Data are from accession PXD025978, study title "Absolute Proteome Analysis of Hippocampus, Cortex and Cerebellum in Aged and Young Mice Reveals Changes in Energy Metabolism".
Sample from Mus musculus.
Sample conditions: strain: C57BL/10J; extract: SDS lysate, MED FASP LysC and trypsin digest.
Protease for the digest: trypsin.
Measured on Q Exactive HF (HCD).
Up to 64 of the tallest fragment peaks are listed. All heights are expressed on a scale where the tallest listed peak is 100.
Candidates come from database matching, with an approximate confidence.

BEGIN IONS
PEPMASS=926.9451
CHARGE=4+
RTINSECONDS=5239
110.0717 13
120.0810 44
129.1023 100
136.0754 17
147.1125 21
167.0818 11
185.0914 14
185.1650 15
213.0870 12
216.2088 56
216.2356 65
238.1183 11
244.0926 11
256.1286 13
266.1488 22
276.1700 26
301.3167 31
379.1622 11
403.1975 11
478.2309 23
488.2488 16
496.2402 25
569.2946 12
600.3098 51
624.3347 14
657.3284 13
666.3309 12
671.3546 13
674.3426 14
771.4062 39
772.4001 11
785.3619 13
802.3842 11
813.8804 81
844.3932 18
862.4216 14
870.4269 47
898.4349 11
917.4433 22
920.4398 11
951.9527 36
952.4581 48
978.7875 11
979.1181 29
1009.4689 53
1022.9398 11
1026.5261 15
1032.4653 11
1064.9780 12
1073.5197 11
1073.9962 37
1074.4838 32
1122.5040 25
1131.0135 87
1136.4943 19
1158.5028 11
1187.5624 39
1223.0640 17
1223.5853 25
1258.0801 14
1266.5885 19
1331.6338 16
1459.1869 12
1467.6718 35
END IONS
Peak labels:
110.0717: immonium H
120.0810: immonium F
129.1023: y1-H2O
136.0754: immonium Y
147.1125: y1
167.0818: int. PS-H2O
185.0914: int. PS
213.0870: int. PD
238.1183: int. PSA-H2O
244.0926: int. NE
256.1286: int. PSA
276.1700: b2
403.1975: int. PSAF
488.2488: b4
496.2402: int. PDPSV
600.3098: y6
657.3284: b13-H2O 2+
666.3309: b13 2+
671.3546: y7
771.4062: b7
785.3619: y15 2+
802.3842: y8
813.8804: y16 2+
870.4269: y17 2+
917.4433: y26 3+
951.9527: y18 2+
952.4581: y18 2+ isotope
978.7875: y28 3+
979.1181: y28 3+ isotope
1009.4689: y19 2+
1026.5261: b10
1064.9780: y20-H2O 2+
1073.9962: y20 2+
1122.5040: y21-NH3 2+
1131.0135: y21 2+
1187.5624: y22 2+
1223.0640: y23 2+
1258.0801: y24-NH3 2+
1266.5885: y24 2+
1331.6338: y25-NH3 2+
1459.1869: y28-NH3 2+
1467.6718: y28 2+
Candidates, best first:
1) FKPDPSVPSAFSALNEDYIGSGWSRGHMAPAGNNK (prob. 0.99)
Explained intensity: 72%
Bonds covered: 19 of 34
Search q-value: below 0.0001
Protein match: Nuclease EXOG, mitochondrial (Exog, Q8C163)
Location: 114-148
Protein's organism: Mus musculus
Measured neutral mass: 3703.751 Da
Order not fixed by the main ion series: F1-K2, P3-D4, P5-V7, P8-S9, S21-H27, P30-N34